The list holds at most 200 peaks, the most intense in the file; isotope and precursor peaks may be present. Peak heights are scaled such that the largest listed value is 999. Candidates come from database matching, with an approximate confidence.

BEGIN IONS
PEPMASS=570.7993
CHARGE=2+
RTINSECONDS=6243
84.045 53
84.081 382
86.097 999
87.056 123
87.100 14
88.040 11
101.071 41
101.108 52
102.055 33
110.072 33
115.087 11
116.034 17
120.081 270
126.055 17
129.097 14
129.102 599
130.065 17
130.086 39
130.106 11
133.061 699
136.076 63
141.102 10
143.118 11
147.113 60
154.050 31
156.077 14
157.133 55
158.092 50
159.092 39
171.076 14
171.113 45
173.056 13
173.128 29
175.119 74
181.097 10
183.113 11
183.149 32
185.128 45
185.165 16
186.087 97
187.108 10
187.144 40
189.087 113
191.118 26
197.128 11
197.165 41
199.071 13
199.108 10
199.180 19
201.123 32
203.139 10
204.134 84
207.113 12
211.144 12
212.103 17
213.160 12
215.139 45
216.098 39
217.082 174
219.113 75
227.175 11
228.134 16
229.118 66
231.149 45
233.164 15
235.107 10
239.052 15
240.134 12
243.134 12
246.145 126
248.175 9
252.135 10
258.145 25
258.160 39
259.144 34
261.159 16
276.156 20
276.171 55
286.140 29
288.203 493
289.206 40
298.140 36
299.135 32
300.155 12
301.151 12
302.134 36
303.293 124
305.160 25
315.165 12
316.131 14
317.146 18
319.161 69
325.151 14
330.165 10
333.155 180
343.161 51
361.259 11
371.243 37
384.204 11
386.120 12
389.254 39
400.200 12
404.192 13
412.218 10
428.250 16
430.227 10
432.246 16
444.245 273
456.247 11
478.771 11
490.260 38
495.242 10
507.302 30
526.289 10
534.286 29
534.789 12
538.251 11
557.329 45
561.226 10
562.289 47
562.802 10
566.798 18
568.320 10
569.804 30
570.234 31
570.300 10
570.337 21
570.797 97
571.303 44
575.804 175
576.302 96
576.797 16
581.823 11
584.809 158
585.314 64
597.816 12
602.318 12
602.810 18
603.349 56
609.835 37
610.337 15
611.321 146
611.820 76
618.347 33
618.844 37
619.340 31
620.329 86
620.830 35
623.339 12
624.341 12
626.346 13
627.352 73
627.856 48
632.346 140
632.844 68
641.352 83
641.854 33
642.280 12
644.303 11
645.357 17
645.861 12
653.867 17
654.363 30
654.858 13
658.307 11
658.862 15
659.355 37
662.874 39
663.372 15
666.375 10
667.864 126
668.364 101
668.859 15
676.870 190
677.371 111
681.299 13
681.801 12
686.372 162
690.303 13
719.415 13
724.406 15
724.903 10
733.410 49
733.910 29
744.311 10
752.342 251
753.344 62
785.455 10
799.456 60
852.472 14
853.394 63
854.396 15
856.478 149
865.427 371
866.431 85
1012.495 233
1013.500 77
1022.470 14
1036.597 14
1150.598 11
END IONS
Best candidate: KFIC[Methylthio]ISDLR
ID confidence: 99%
Mods: methylthio (MMTS) blocking on C4
Bonds covered: 7 of 8
Protein's organism: Mus musculus
Neutral mass: 1139.584 Da
Marked peaks: 175.119 y1 +R | 288.203 y2 +L | 490.260 y4 +SD | 603.349 y5 +I | 752.342 y6 +C[Methylthio] | 865.427 y7 +I | 1012.495 y8 +F | 276.171 b2 +KF | 389.254 b3 +I | 538.251 b4 +C[Methylthio] | 853.394 b7 +ISD | 158.092 y1-17 | 258.160 b2-18 | 259.144 b2-17 | 371.243 b3-18 | 101.108 a1 | 248.175 a2 | 361.259 a3 | 562.289 prec-17^2 | 570.797 prec^2 | 84.081 imm K-17 | 86.097 imm L/I | 88.040 imm D | 120.081 imm F | 87.100 imm L/I isotope | 289.206 y2 isotope | 571.303 prec^2 isotope | 753.344 y6 isotope | 854.396 b7 isotope | 866.431 y7 isotope | 1013.500 y8 isotope

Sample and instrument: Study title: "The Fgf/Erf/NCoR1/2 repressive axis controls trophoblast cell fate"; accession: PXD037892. The sample material stems from Mus musculus. The sample: strain: TSGFP trophoblast stem cell line; material: trophoblast stem cells; genotype: Tbl1x-3xFlag overexpression; treatment: PD0325901; dose: 3 µM; extract: anti-FLAG co-immunoprecipitation of nuclear extract, on-bead digest; method: Q Exactive HF. The protease here was trypsin. How were the ions fragmented? By HCD.